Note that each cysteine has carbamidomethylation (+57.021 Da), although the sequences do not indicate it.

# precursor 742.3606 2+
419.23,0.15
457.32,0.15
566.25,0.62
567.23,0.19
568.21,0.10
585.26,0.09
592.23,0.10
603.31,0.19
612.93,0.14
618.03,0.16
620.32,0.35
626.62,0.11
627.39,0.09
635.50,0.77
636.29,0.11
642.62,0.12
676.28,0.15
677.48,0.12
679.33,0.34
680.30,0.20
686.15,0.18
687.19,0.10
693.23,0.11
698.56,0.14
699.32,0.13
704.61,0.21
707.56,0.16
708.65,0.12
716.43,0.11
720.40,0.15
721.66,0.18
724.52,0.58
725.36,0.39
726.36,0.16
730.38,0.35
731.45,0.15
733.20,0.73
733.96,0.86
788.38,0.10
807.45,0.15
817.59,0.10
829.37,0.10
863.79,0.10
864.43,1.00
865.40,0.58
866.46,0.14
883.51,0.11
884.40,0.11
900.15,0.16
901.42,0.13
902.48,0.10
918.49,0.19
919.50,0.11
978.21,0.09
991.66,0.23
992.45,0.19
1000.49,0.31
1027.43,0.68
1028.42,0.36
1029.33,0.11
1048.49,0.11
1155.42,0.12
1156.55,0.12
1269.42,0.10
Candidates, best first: {"LTNQYGQIFEDR": "99%"}
Modified residues: none | Calculated monoisotopic mass: 1482.7103 Da | Explained intensity: 50% | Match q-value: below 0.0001 | Neutral mass: 1482.707 Da | Residues whose order the peaks leave open: L1-T2, E10-R12
Matched peaks:
419.23,0.15 (y3)
457.32,0.15 (b4)
566.25,0.62 (y4)
567.23,0.19 (y4 13C)
568.21,0.10 (unknown)
585.26,0.09 (unknown)
592.23,0.10 (a5)
603.31,0.19 (b5-17)
612.93,0.14 (unknown)
618.03,0.16 (unknown)
620.32,0.35 (b5)
626.62,0.11 (unknown)
627.39,0.09 (unknown)
635.50,0.77 (y10^2)
636.29,0.11 (unknown)
642.62,0.12 (unknown)
676.28,0.15 (unknown)
677.48,0.12 (unknown)
679.33,0.34 (y5)
680.30,0.20 (y5 13C)
686.15,0.18 (unknown)
687.19,0.10 (unknown)
693.23,0.11 (unknown)
698.56,0.14 (unknown)
699.32,0.13 (unknown)
704.61,0.21 (unknown)
707.56,0.16 (unknown)
708.65,0.12 (unknown)
716.43,0.11 (unknown)
720.40,0.15 (unknown)
721.66,0.18 (unknown)
724.52,0.58 (unknown)
725.36,0.39 (unknown)
726.36,0.16 (unknown)
730.38,0.35 (unknown)
731.45,0.15 (unknown)
733.20,0.73 (precursor-18^2)
733.96,0.86 (unknown)
788.38,0.10 (b7-17)
807.45,0.15 (y6)
817.59,0.10 (unknown)
829.37,0.10 (unknown)
863.79,0.10 (unknown)
864.43,1.00 (y7)
865.40,0.58 (y7 13C)
866.46,0.14 (unknown)
883.51,0.11 (unknown)
884.40,0.11 (unknown)
900.15,0.16 (unknown)
901.42,0.13 (b8-17)
902.48,0.10 (unknown)
918.49,0.19 (b8)
919.50,0.11 (b8 13C)
978.21,0.09 (unknown)
991.66,0.23 (unknown)
992.45,0.19 (unknown)
1000.49,0.31 (unknown)
1027.43,0.68 (y8)
1028.42,0.36 (y8 13C)
1029.33,0.11 (unknown)
1048.49,0.11 (b9-17)
1155.42,0.12 (y9)
1156.55,0.12 (unknown)
1269.42,0.10 (unknown)

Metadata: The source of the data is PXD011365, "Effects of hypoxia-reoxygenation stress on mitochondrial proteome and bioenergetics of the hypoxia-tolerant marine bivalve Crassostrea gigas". In terms of species, the sample is from Magallana gigas. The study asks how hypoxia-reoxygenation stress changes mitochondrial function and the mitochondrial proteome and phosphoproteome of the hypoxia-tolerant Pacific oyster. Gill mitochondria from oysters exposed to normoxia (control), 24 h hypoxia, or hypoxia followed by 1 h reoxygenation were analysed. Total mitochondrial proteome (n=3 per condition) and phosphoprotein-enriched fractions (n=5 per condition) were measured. The sample: material: gill mitochondria; extract: phosphoprotein-enriched mitochondrial proteins. Proteolysis: trypsin. MS2 resolution: low (0.5 m/z tolerance).